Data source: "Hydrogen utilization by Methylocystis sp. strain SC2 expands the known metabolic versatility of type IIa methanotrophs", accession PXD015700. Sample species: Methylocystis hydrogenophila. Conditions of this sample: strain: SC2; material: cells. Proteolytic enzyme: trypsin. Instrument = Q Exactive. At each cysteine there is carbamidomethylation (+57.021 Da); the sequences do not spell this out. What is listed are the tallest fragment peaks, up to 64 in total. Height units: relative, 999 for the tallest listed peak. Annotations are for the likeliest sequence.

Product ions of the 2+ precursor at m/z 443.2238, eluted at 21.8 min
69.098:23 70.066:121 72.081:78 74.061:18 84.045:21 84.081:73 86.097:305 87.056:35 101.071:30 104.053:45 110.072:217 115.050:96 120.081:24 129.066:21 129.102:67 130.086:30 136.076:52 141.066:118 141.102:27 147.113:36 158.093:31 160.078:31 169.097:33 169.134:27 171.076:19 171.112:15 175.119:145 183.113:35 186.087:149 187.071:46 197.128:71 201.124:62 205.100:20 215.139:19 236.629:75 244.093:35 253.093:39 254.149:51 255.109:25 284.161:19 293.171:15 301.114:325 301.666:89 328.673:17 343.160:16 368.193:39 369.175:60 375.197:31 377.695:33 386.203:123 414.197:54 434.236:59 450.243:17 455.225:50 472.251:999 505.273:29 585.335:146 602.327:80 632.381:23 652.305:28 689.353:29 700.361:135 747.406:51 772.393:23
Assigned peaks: [(70.066, "imm P"), (84.045, "imm E-18"), (86.097, "imm L/I"), (87.056, "a2"), (101.071, "internal GA-28"), (115.050, "b2"), (129.066, "internal GA"), (141.102, "internal PA-28"), (158.093, "a3"), (169.097, "internal PA"), (175.119, "y1"), (186.087, "b3"), (187.071, "internal AD"), (236.629, "y4(2+)"), (244.093, "internal GAD"), (293.171, "y5(2+)"), (301.114, "b4"), (375.197, "y3"), (386.203, "y7(2+)"), (414.197, "b5"), (455.225, "y4-17"), (472.251, "y4"), (585.335, "y5"), (700.361, "y6")]
ID: GGADIPAER - 99%
PTMs: none | Molecular formula: C36H60N12O14 | Monoisotopic mass: 884.4352 Da | Precursor error: -2.4 ppm | Explained intensity: 63% | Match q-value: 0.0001 | Protein match: Fumarylacetoacetate hydrolase family protein (F7D13_10195, A0ABX6EII2) | Order not fixed by the main ion series: A7-E8